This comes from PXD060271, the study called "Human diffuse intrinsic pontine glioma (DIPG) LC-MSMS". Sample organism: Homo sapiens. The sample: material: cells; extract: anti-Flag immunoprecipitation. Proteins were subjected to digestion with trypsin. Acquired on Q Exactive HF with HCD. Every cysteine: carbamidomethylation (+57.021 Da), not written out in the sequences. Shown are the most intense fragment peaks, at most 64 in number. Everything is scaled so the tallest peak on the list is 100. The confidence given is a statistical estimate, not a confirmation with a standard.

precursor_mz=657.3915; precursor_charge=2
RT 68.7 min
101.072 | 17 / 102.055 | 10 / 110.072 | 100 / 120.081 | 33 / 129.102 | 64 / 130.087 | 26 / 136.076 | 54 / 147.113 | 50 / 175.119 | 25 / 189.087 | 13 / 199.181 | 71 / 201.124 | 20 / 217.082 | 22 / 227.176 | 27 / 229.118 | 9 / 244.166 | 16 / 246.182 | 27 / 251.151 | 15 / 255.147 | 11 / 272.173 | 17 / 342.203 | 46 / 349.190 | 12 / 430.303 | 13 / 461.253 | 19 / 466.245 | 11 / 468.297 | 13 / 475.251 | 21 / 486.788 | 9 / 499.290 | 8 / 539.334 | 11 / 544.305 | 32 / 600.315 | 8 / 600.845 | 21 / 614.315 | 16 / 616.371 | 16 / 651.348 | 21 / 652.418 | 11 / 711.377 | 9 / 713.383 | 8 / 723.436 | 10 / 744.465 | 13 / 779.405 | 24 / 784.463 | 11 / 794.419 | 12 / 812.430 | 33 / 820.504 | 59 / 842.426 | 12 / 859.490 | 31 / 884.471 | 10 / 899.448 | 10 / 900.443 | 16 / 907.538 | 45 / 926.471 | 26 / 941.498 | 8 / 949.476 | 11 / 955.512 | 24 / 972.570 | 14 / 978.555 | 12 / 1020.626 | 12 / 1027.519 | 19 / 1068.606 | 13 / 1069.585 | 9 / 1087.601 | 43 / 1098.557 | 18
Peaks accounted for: 129.102 = y1-18, 130.087 = y1-17, 147.113 = y1, 199.181 = a2, 227.176 = b2, 246.182 = y2, 342.203 = b3, 430.303 = y4, 486.788 = y9(2+), 544.305 = y10(2+), 600.845 = y11(2+), 616.371 = y6, 744.465 = y7, 859.490 = y8, 884.471 = b8, 955.512 = b9, 972.570 = y9, 1069.585 = y10-18, 1087.601 = y10
Rank 1: LLDIDKADAIVK
Reliability: near certain, 99%
Intensity explained: 38%; Backbone bonds with an ion: 10 of 11; Specificity: one end was not made by the enzyme; Order taken from the database: A7-D8